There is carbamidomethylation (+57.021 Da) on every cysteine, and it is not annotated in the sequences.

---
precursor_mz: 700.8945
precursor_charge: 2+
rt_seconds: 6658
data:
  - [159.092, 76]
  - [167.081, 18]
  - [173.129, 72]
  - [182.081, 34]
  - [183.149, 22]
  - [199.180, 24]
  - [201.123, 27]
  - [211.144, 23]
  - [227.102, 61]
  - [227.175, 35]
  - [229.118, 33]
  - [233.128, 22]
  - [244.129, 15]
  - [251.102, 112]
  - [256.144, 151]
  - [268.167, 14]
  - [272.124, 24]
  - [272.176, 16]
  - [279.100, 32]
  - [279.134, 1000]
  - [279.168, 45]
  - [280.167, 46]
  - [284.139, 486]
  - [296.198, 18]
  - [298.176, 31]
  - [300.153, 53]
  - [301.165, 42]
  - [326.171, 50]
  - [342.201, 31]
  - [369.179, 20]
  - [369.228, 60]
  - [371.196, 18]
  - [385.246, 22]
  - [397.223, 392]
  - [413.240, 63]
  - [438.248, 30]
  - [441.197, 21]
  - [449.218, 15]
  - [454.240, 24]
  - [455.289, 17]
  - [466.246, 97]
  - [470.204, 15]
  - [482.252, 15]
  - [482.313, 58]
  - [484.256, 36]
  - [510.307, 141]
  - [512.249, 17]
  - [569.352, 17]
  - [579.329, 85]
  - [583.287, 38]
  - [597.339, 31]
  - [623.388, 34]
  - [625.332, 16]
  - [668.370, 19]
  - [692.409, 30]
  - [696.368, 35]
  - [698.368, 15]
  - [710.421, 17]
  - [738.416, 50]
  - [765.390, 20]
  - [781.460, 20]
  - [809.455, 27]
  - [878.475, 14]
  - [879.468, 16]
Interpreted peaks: 182.081 = y1; 279.134 = y2; 201.123 = b2; 298.176 = b3; 484.256 = b4; 597.339 = b5; 710.421 = b6; 280.167 = b3-18; 466.246 = b4-18; 579.329 = b5-18; 692.409 = b6-18; 173.129 = a2; 300.153 = internal IDA; 342.201 = internal IID; 397.223 = internal LPW; 413.240 = internal IIDA; 455.289 = internal IIID; 510.307 = internal LPWI; 623.388 = internal PWIII; 738.416 = internal PWIIID; 159.092 = imm(W)
Top candidate: SLPWIIIDAIPY - 99%
Molecular formula: C70H105N13O17 | Error: -0.5 ppm | Measured neutral mass: 1399.774 Da | Peptide ends: one end was not made by the enzyme

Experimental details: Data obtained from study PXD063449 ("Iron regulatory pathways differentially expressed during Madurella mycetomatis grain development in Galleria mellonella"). Source organism: Madurella mycetomatis. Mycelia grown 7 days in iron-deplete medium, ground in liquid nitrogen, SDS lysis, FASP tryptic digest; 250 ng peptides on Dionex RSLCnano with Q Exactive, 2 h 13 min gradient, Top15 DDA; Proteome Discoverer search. Conditions of this sample: strain: MM55; material: mycelia; treatment: iron limitation; time: 7 days; medium: iron-deplete yeast nitrogen base with glucose and glutamine, pH 6.5; extract: SDS lysate, FASP tryptic digest. Digestion enzyme: trypsin. Setup: Q Exactive, HCD.